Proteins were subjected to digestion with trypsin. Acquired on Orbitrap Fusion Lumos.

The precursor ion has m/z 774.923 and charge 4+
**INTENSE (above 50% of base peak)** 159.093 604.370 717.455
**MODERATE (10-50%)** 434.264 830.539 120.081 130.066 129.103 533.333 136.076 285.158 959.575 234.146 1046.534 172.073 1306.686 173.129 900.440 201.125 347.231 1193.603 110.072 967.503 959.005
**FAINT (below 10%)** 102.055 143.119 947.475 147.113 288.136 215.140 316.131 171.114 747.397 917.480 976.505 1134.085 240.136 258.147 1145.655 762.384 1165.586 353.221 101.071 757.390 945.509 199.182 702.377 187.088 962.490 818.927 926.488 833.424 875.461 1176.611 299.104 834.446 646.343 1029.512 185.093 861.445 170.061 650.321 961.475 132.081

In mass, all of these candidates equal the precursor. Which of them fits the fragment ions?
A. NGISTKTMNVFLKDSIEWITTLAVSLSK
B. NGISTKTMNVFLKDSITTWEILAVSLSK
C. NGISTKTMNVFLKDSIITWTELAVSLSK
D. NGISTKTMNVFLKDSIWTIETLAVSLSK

NGISTKTMNVFLKDSITTWEILAVSLSK (B).

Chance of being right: 0.99
Matched peaks: 102.055: immonium E, 120.081: immonium F, 129.103: y1-H2O+, 143.119: internal GI-CO, 147.113: y1+, 159.093: immonium W, 171.114: internal GI, 172.073: b2+, 173.129: internal IS-CO, 201.125: internal IS, 215.140: internal IT, 234.146: y2+, 240.136: internal GIS-H2O, 258.147: internal GIS, 285.158: b3+, 288.136: internal TW, 316.131: internal WE, 347.231: y3+, 434.264: y4+, 533.333: y5+, 604.370: y6+, 702.377: b7+, 717.455: y7+, 818.927: b15++, 830.539: y8+, 833.424: b8+, 875.461: b16++, 917.480: b25+++, 947.475: b9+, 959.575: y9+, 967.503: b18-H2O++, 976.505: b18++, 1029.512: b10-NH3+, 1046.534: b10+, 1134.085: b20++, 1145.655: y10+, 1193.603: b11+, 1306.686: b12+